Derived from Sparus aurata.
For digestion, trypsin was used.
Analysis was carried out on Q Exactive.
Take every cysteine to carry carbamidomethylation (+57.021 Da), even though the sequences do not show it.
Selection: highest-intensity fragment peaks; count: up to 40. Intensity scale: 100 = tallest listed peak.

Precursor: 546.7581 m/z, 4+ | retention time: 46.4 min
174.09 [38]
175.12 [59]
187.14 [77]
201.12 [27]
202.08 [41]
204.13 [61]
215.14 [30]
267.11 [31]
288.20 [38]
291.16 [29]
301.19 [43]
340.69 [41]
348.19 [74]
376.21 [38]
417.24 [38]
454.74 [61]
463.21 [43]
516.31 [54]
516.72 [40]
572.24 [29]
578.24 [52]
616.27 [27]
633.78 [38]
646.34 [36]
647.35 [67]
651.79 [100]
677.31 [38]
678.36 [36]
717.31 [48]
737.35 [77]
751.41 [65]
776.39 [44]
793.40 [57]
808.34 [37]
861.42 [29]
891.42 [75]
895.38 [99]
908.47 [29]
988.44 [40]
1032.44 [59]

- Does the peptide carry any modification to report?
  Nope.

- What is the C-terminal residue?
  Lysine, K.

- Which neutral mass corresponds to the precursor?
  In daltons, 2183.003, from (m/z − 1.00728) × 4.

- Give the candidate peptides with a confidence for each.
  KLHETAAMAAQHSMVDDGSGK, firm, 99%

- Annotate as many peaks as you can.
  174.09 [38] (none)
175.12 [59] (none)
187.14 [77] (none)
201.12 [27] (none)
202.08 [41] (GSG internal)
204.13 [61] (y2)
215.14 [30] (none)
267.11 [31] (HE internal)
288.20 [38] (none)
291.16 [29] (y3)
301.19 [43] (none)
340.69 [41] (b6^2)
348.19 [74] (y4)
376.21 [38] (b7^2)
417.24 [38] (none)
454.74 [61] (none)
463.21 [43] (y5)
516.31 [54] (none)
516.72 [40] (y10^2)
572.24 [29] (y11-NH3^2)
578.24 [52] (y6)
616.27 [27] (y12^2)
633.78 [38] (none)
646.34 [36] (none)
647.35 [67] (none)
651.79 [100] (y13^2)
677.31 [38] (y7)
678.36 [36] (none)
717.31 [48] (y14^2)
737.35 [77] (none)
751.41 [65] (b7)
776.39 [44] (none)
793.40 [57] (none)
808.34 [37] (y8)
861.42 [29] (none)
891.42 [75] (none)
895.38 [99] (y9)
908.47 [29] (none)
988.44 [40] (none)
1032.44 [59] (y10)

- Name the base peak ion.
  For m/z 651.79, the assignment is y13^2: the last 13 residues (AAQHSMVDDGSGK), charge 2+.

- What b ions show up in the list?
  b6 and b7.

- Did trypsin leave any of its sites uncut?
  missed=1; after K1.

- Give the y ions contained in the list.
  y2, y3, y4, y5, y6, y7, y8, y9, y10, y12, y13 and y14.